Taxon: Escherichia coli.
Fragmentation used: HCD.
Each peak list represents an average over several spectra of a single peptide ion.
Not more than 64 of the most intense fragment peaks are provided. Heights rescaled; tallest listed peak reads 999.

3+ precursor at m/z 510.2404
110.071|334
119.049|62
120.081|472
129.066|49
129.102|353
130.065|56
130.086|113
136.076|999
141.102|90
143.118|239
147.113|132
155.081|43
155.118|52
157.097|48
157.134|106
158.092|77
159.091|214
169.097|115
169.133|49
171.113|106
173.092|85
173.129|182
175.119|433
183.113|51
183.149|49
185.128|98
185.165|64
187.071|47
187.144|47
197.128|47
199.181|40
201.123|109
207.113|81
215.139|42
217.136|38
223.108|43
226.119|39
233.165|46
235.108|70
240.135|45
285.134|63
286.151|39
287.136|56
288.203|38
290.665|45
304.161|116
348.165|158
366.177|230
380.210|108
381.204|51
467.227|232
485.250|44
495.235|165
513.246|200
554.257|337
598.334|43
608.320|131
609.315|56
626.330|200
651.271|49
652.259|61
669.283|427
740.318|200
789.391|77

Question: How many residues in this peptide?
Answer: Its length is 12 residues.

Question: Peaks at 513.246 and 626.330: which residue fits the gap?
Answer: The gap is 113.084, which matches leucine or isoleucine (L/I), residue mass 113.084.

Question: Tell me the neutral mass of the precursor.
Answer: The m/z less the proton mass (1.00728), all multiplied by 3, is 1527.699 Da.

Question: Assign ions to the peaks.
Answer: y1 175.12; y2 304.16; y3 467.23; y4 554.26; y5 669.28; y6 740.32; b3 366.18; b4 513.25; b5 626.33; b6 789.39; y1-17 158.09; y2-18 286.15; y2-17 287.14; y5-18 651.27; y5-17 652.26; b3-18 348.17; b4-18 495.24; b5-18 608.32; a2 201.12; a4 485.25; a5 598.33; internal AN(deam) 187.07; internal YA-28 207.11; internal YA 235.11; internal HF 285.13; immonium H 110.07; immonium F 120.08; immonium Y 136.08; b5-18+i 609.32

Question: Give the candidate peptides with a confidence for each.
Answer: EVHFLYAN(deam)SYER
Estimated probability: 99%
Alternatives: none in contention

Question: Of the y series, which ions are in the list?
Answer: y1, y2, y3, y4, y5 and y6.

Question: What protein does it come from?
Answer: Catabolite repressor/activator (cra, P0ACP1), residues 211 to 222.